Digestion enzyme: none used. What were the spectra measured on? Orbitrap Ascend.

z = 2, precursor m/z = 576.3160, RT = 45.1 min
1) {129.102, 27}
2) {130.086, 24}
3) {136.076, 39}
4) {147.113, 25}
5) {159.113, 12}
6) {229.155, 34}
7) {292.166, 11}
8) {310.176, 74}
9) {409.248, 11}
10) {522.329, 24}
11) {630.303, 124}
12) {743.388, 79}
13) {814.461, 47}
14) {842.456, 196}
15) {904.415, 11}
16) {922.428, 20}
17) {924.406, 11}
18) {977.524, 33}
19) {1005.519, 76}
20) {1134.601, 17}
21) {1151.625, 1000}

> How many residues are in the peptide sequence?
Its length is 9 residues.

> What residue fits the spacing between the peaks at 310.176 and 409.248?
They sit 99.072 apart, and that matches valine (V) (residue mass 99.068).

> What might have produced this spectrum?
RVMQDIVYK
Probability: 99%

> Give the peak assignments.
129.102 y1-H2O, 130.086 y1-NH3, 136.076 imm. Y, 147.113 y1, 292.166 y2-H2O, 310.176 y2, 409.248 y3, 522.329 y4, 630.303 b5, 743.388 b6, 814.461 a7, 842.456 b7, 977.524 a8, 1005.519 b8, 1151.625 p

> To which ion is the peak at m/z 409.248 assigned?
m/z 409.248, ion y3, the last 3 residues (VYK), charge 1+.

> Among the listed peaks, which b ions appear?
b5, b6, b7 and b8.

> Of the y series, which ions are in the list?
y1, y2, y3 and y4.

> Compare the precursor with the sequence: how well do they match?
The expected m/z is 576.3157, making the error +0.5 ppm.